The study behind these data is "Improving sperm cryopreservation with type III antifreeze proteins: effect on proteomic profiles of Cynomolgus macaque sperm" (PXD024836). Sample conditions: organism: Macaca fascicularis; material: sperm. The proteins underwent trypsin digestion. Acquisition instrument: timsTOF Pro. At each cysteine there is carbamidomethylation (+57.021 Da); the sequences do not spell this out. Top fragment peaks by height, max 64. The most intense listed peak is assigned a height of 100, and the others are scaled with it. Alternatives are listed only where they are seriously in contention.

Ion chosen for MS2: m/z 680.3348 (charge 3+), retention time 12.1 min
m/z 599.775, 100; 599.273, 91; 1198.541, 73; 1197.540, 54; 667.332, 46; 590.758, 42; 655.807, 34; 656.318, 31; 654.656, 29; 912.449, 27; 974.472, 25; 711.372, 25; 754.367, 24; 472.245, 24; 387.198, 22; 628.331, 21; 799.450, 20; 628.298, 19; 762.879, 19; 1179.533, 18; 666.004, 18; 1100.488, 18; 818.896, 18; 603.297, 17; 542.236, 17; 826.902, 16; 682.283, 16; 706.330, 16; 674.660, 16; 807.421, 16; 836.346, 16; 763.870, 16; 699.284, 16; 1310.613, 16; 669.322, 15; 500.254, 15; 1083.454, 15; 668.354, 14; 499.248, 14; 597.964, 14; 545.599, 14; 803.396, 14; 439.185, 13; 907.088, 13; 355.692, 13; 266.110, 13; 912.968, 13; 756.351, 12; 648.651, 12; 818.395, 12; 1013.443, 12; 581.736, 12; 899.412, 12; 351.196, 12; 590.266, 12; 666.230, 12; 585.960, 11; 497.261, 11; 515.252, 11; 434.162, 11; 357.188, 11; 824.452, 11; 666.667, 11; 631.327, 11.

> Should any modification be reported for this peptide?
Yes. On the peptide: carbamylation on K3.

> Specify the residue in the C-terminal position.
Residue: lysine (K).

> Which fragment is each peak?
y4	499.248
y5 +E	628.298
y6 +Q	756.351
y8 +QE	1013.443
y9 +S	1100.488
y10 +P	1197.540
y10++	599.273
y11 +I	1310.613
y11++	655.807
y12++ +T	706.330
y13++ +I	762.879
y14++ +Q	826.902
y15++ +K[+43.0058]	912.449
b3 +SQK[+43.0058]	387.198
b4 +Q	515.252
b5 +I	628.331
y9-NH3	1083.454
y9-NH3++	542.236
y10-H2O	1179.533
y10-H2O++	590.266
y10-NH3++	590.758
y13-NH3++	754.367
y14-NH3++	818.395
b6-H2O	711.372
b7-H2O	824.452
p-NH3+++	674.660
PSQEQE internal	699.284
y10++ iso1	599.775
y14-NH3++ iso1	818.896
y10 iso1	1198.541

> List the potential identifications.
SQK[+43.0058]QITIPSQEQEHSQK
Match probability: 90%

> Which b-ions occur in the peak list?
b3, b4 and b5.

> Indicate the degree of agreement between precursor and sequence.
The mass error is -12.4 ppm, as the calculated m/z is 680.3433.

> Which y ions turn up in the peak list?
y4, y5, y6, y8, y9, y10, y11, y12, y13, y14 and y15.

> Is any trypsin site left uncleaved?
None.